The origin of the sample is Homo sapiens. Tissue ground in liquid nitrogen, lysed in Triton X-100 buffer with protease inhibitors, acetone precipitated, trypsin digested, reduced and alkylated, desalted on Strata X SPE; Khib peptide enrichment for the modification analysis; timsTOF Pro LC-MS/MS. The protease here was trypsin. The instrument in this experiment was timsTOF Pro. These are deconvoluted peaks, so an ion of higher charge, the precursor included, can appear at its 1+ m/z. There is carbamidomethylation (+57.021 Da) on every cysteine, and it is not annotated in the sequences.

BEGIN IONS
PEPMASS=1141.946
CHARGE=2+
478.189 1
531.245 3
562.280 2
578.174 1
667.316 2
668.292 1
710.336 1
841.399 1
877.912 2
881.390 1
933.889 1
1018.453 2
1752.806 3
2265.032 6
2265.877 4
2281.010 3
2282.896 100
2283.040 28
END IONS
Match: AGCECLNESDEHGFDNCLR
Estimated confidence: low, 60%
Competing matches: other (low, 40%)
Peak labels: 562.280 = y(4), 578.174 = b(5), 881.390 = y(7), 1018.453 = y(8), 2282.896 = p